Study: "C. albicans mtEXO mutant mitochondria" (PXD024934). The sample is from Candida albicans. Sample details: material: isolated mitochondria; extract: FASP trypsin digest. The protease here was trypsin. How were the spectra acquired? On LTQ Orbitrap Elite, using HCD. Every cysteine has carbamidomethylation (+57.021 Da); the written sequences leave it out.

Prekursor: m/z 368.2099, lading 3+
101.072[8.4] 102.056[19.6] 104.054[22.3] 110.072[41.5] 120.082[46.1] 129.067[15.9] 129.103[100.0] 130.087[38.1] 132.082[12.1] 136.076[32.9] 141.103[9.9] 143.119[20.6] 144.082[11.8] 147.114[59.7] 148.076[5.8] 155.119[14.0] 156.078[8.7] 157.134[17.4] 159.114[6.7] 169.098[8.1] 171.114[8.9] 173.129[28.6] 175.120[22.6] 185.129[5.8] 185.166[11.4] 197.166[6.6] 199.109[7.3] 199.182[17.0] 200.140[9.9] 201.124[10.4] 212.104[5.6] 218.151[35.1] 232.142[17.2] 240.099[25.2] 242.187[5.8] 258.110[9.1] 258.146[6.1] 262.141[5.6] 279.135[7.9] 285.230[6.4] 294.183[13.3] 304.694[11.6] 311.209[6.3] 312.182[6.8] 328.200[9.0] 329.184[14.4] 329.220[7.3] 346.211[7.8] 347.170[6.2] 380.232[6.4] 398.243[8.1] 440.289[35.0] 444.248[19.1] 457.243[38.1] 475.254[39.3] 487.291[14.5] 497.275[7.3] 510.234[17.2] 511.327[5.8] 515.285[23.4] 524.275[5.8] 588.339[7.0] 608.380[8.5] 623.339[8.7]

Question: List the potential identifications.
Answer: KLSDAIEQAK
ID confidence: 99%

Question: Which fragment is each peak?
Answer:
ion	m/z
y1	147.114
y2	218.151
y3	346.211
y4	475.254
y5	588.339
b2	242.187
b3	329.220
b4	444.248
b5	515.285
b5²⁺	258.146
y1-H2O	129.103
y1-NH3	130.087
y2-H2O	200.140
y2-NH3	201.124
y3-H2O	328.200
y3-NH3	329.184
y4-H2O	457.243
b3-H2O	311.209
b5-H2O	497.275
a5	487.291
Imm-Q	101.072
Imm-E	102.056

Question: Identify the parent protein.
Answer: Multifunctional fusion protein (PUT2, Q5AK46), residues 430 to 439.